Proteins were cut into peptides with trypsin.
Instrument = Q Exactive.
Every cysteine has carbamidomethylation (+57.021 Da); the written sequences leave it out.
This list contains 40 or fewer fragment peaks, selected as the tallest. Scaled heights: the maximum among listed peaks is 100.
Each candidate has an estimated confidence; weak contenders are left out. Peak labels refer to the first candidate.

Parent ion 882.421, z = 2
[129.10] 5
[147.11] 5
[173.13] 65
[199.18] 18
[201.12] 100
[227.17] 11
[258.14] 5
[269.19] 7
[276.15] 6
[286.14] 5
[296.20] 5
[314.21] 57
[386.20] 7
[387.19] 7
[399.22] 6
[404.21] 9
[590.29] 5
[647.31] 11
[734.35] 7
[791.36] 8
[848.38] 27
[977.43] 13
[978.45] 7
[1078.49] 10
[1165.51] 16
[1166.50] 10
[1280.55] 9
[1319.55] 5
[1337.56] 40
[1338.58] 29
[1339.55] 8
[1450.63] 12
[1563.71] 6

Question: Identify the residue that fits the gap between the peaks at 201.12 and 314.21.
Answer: They sit 113.09 apart, and that matches leucine or isoleucine (L/I) (residue mass 113.08).

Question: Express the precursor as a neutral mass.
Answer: 1762.827 Da, found by subtracting 1.00728 from the m/z and multiplying the difference by 2.

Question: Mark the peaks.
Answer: y1 +K at 147.11, y2 +E at 276.15, y3 +Q at 404.21, y4 +W at 590.29, y5 +G at 647.31, y6 +S at 734.35, y7 +G at 791.36, y8 +G at 848.38, y9 +E at 977.43, y10 +T at 1078.49, y11 +S at 1165.51, y12 +D at 1280.55, y13 +G at 1337.56, y14 +L at 1450.63, y15 +L at 1563.71, b2 +TV at 201.12, b3 +L at 314.21, y1-H2O at 129.10, y2-H2O at 258.14, y3-H2O at 386.20, y3-NH3 at 387.19, y13-H2O at 1319.55, b3-H2O at 296.20, a2 at 173.13, int LL-CO at 199.18, int LL at 227.17, int LGD at 286.14, int LLGD at 399.22

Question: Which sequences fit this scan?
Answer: TVLLGDSTEGGSGWQEK, confident

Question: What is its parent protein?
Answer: Prostacyclin synthase (Ptgis, Q62969), residues 147 to 163; it is shared, with other genes numbering 1.

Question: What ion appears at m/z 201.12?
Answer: The peak at m/z 201.12 comes from b2, that is, the first 2 residues (TV), charge 1+.